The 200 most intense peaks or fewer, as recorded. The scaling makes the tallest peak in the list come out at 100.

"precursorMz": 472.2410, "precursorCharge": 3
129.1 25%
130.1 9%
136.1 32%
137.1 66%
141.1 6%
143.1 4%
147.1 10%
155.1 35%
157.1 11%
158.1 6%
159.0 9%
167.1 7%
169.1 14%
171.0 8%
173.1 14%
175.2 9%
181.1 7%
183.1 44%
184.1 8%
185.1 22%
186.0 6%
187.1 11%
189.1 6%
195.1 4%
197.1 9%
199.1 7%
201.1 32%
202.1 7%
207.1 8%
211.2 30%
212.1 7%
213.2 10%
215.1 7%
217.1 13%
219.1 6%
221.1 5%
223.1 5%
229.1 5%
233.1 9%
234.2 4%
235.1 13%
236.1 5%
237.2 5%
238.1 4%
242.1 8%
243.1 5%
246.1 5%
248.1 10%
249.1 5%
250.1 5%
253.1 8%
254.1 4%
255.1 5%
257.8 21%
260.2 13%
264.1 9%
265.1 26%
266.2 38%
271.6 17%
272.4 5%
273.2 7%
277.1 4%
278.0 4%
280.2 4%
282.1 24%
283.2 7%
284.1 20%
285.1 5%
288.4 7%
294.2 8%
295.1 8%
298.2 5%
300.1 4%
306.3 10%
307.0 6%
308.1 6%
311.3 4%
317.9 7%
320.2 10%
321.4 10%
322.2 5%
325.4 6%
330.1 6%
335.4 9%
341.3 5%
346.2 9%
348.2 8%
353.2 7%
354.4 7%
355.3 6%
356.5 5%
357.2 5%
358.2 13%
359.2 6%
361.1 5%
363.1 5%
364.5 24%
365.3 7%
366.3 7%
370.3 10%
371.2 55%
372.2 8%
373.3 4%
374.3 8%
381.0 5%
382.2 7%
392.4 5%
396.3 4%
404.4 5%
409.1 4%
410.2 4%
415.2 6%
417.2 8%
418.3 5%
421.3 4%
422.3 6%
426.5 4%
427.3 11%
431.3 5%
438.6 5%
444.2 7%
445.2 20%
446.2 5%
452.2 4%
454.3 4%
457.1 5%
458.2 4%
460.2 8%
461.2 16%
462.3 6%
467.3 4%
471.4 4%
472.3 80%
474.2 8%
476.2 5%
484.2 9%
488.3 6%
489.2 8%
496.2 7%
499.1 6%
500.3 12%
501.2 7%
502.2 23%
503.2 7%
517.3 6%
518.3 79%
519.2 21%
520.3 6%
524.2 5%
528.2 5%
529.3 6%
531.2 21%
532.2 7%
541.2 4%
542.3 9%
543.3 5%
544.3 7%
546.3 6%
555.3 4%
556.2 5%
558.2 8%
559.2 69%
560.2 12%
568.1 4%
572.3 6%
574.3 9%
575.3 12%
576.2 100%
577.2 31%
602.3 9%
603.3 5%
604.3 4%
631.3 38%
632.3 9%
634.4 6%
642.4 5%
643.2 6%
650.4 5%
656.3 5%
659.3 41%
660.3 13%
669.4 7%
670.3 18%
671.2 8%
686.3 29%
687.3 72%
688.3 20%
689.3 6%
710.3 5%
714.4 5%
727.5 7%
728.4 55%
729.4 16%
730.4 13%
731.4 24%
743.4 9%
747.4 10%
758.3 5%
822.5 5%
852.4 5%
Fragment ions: 155.1 = y1; 284.1 = y2; 371.2 = y3; 518.3 = y4; 631.3 = y5; 728.4 = y6; 282.1 = b2; 445.2 = b3; 502.2 = b4; 559.2 = b5; 687.3 = b6; 137.1 = y1-H2O; 500.3 = y4-H2O; 264.1 = b2-H2O; 265.1 = b2-NH3; 484.2 = b4-H2O; 136.1 = immonium Y; 372.2 = y3+i; 446.2 = b3+i; 503.2 = b4+i; 519.2 = y4+i; 560.2 = b5+i; 632.3 = y5+i; 688.3 = b6+i; 729.4 = y6+i
Rank 1: DR(+10)YGGQPLFSEK(+8)
Confidence in the match: 99%
Also possible: none
Formula: C50[13C]12H93N11[15N]6O20 | Monoisotopic mass: 1413.7007 Da | Backbone bonds with an ion: 10 of 11 | Order not fixed by the main ion series: D1-R2

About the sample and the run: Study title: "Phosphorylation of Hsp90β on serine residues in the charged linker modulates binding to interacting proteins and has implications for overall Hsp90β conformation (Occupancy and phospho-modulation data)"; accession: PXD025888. Sample organism: Homo sapiens. Recorded on Orbitrap Fusion. The fragment scans are low resolution (about ±0.5 m/z).